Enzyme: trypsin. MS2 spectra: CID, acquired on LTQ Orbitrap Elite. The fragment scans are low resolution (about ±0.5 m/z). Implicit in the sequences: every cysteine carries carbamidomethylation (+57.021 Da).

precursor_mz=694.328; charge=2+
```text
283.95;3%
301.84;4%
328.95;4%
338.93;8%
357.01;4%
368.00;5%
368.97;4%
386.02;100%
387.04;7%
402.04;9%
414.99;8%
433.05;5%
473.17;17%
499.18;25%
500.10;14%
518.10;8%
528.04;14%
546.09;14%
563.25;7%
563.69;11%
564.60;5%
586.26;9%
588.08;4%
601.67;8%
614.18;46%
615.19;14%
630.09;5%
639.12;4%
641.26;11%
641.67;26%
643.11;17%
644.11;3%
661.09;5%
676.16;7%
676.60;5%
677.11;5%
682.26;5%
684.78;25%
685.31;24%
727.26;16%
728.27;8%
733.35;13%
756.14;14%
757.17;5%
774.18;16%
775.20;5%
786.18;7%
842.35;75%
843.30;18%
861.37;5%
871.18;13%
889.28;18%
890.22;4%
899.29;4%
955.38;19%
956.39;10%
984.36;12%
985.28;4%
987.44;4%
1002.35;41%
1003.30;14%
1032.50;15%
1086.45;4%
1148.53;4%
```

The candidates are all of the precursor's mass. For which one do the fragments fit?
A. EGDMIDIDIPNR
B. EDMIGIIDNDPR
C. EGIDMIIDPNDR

A fits best.

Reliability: 99%
Fragment assignments: 283.95 b3-H2O, 301.84 b3, 368.00 y3-H2O, 386.02 y3, 387.04 y3 isotope, 414.99 b4-H2O, 433.05 b4, 499.18 y4, 518.10 a5, 528.04 b5-H2O, 546.09 b5, 601.67 y10 2+, 614.18 y5, 615.19 y5 isotope, 643.11 b6-H2O, 661.09 b6, 685.31 parent-H2O 2+, 727.26 y6, 728.27 y6 isotope, 756.14 b7-H2O, 757.17 b7-H2O isotope, 774.18 b7, 775.20 b7 isotope, 842.35 y7, 843.30 y7 isotope, 871.18 b8-H2O, 889.28 b8, 890.22 b8 isotope, 955.38 y8, 956.39 y8 isotope, 984.36 b9-H2O, 985.28 b9-H2O isotope, 1002.35 b9, 1003.30 b9 isotope, 1086.45 y9